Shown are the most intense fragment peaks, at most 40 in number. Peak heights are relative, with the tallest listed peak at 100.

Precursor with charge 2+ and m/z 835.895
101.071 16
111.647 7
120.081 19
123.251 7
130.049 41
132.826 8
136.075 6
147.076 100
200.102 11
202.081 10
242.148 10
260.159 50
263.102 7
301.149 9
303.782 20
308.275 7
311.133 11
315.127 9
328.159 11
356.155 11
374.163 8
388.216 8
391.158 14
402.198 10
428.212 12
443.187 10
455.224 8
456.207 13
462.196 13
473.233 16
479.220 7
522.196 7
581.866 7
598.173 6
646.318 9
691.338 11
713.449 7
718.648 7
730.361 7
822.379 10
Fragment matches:
| m/z | ion |
|---|---|
| 147.08 | y1 |
| 260.16 | y2 |
| 388.22 | y3 |
| 374.16 | b4 |
| 473.23 | b5 |
| 691.34 | b7 |
| 822.38 | b8 |
| 130.05 | y1-NH3 |
| 242.15 | y2-H2O |
| 356.16 | b4-H2O |
| 455.22 | b5-H2O |
| 456.21 | b5-NH3 |
| 200.10 | int(QA) |
| 202.08 | int(SN) |
| 263.10 | int(FD) |
| 301.15 | int(SNV) |
| 315.13 | int(DQA) |
| 328.16 | int(QAQ) |
| 391.16 | int(FDQ) |
| 402.20 | int(TSNV) |
| 443.19 | int(DQAQ) |
| 462.20 | int(FDQA) |
| 522.20 | int(MFDQ) |
| 101.07 | imm. Q |
| 120.08 | imm. F |
Rank 1: ATSNVFAMFDQAQIQ
Reliability: confident, 99%
Molecular formula: C73H111N19O24S
Calculated mass: 1669.7770 Da
Intensity explained: 77%
Cleavages seen: 7 of 14
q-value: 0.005
Observed mass: 1669.775 Da

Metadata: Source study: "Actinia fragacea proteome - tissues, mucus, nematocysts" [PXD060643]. Biological source: Actinia fragacea. Recorded for this sample: extract: SDT buffer protein extract, trypsin digest. enzyme=trypsin. The mass spectrometer used was Q Exactive HF, with HCD as the fragmentation method.